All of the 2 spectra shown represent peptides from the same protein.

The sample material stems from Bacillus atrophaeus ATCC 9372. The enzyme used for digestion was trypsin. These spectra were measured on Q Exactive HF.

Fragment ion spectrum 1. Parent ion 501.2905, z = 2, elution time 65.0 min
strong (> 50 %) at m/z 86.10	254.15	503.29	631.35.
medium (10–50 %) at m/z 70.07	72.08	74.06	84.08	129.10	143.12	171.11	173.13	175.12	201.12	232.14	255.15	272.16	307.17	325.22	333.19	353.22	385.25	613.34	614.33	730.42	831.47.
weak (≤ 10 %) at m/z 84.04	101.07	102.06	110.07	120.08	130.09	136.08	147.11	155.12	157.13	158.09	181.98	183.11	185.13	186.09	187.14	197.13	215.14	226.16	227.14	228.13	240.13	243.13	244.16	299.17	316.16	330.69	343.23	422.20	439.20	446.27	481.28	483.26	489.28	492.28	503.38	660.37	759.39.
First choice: GLTVQGITGR [confident]
Assignments:
72.08  imm. V
74.06  imm. T
84.04  imm. Q-NH3
86.10  imm. L/I
101.07  imm. Q
143.12  a2
158.09  y1-NH3
171.11  b2
173.13  int TV-CO
175.12  y1
183.11  int TV-H2O
186.09  int QG
187.14  int LT-CO
197.13  int LT-H2O
201.12  int TV
215.14  int LT
228.13  int VQ
232.14  y2
244.16  a3
254.15  b3-H2O
272.16  b3
307.17  y6-H2O++
316.16  y3-NH3
333.19  y3
353.22  b4-H2O
446.27  y4
481.28  b5-H2O
492.28  p-H2O++
503.29  y5
613.34  y6-H2O
614.33  y6-NH3
631.35  y6
730.42  y7
831.47  y8

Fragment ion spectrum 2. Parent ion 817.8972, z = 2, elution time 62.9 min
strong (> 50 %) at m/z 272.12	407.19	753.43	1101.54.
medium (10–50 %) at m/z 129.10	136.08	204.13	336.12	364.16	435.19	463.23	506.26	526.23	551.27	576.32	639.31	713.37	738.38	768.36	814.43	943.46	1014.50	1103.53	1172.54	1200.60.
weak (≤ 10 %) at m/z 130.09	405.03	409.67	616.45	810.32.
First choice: VGDYVSAETHIVC[Carbamidomethyl]GK [confident]
Assignments:
129.10  a2
130.09  y1-NH3
136.08  imm. Y
204.13  y2
272.12  b3
336.12  int GDY
364.16  y3
407.19  a4
435.19  b4
463.23  y4
551.27  y10++
576.32  y5
713.37  y6
768.36  y14++
814.43  y7
943.46  y8
1014.50  y9
1101.54  y10
1172.54  b11
1200.60  y11

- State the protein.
  L-threonine 3-dehydrogenase (tdh, A0ABM5LWF4).

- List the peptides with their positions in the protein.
  VGDYVSAETHIVCGK (86-100), GLTVQGITGR (286-295).

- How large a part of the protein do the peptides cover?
  The protein has 347 residues and they cover 25 of them (7%).